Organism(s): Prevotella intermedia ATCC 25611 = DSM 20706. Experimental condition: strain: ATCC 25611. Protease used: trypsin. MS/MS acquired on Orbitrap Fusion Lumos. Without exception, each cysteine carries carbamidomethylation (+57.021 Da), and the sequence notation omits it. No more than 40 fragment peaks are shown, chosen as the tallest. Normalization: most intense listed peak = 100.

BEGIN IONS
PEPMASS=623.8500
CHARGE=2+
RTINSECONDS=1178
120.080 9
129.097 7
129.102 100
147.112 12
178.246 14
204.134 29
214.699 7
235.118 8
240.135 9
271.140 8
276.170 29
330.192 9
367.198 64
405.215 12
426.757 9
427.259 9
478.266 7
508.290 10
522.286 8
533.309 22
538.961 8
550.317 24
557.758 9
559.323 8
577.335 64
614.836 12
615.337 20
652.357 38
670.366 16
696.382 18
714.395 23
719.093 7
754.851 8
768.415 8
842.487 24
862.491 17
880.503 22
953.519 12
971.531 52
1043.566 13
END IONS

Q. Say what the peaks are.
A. 147.112 = y_1 | 204.134 = y_2 | 367.198 = y_3 | 577.335 = y_5 | 714.395 = y_6 | 842.487 = y_7 | 971.531 = y_8 | 550.317 = y_9^2+ | 276.170 = b_2 | 405.215 = b_3 | 533.309 = b_4 | 670.366 = b_5 | 880.503 = b_7 | 1043.566 = b_8 | 522.286 = b_8^2+ | 129.102 = y_1-18 | 953.519 = y_8-18 | 652.357 = b_5-18 | 862.491 = b_7-18 | 615.337 = precursor-17^2+ | 235.118 = internal HP | 120.080 = immonium F

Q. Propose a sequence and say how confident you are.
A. FKEKHPIYGK (confident, 99%)

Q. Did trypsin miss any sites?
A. Missed cleavage count: 2; located after K2 and K4.

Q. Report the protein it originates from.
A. Small ribosomal subunit protein uS17 (rpsQ, A0A0H5B2S8), residues 32 to 41.

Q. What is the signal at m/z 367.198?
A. The ion at m/z 367.198 is y_3, corresponding to the last 3 residues (YGK), charge 1+.

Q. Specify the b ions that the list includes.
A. b2, b3, b4, b5, b7 and b8.